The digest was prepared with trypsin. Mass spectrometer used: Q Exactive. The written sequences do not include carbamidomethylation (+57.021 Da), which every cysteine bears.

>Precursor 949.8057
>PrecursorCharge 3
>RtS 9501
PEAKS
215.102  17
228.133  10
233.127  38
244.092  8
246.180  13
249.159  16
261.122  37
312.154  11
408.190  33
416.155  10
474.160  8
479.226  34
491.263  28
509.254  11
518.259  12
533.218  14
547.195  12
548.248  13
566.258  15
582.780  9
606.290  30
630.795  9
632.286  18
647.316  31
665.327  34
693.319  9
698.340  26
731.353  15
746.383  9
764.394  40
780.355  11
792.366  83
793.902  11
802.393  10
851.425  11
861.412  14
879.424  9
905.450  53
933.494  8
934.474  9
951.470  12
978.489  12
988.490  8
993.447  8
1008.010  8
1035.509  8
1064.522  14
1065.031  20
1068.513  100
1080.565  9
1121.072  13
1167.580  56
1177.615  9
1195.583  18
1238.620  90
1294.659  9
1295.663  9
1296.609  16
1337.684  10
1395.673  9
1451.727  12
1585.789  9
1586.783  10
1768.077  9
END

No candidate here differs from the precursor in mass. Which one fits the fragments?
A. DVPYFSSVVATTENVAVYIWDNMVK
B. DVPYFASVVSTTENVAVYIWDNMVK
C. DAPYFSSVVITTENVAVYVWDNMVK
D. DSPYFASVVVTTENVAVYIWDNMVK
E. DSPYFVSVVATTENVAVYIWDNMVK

The peptide is DVPYFASVVSTTENVAVYIWDNMVK (B). Ion types: b and y; matched: 12 for A, 16 for B, 4 for C, 10 for D and 10 for E.

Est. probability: 99%
Annotated peaks: 215.102 = b(2), 233.127 = internal PY-CO, 244.092 = internal EN, 246.180 = y(2), 261.122 = internal PY, 312.154 = b(3), 408.190 = internal PYF, 416.155 = internal WDN, 479.226 = internal PYFA, 491.263 = y(4), 547.195 = internal WDNM, 566.258 = internal PYFAS, 606.290 = y(5), 665.327 = a(6), 693.319 = b(6), 780.355 = b(7), 792.366 = y(6), 851.425 = a(8), 861.412 = b(8)-H2O, 879.424 = b(8), 905.450 = y(7), 978.489 = b(9), 1068.513 = y(8), 1167.580 = y(9), 1238.620 = y(10), 1337.684 = y(11), 1451.727 = y(12)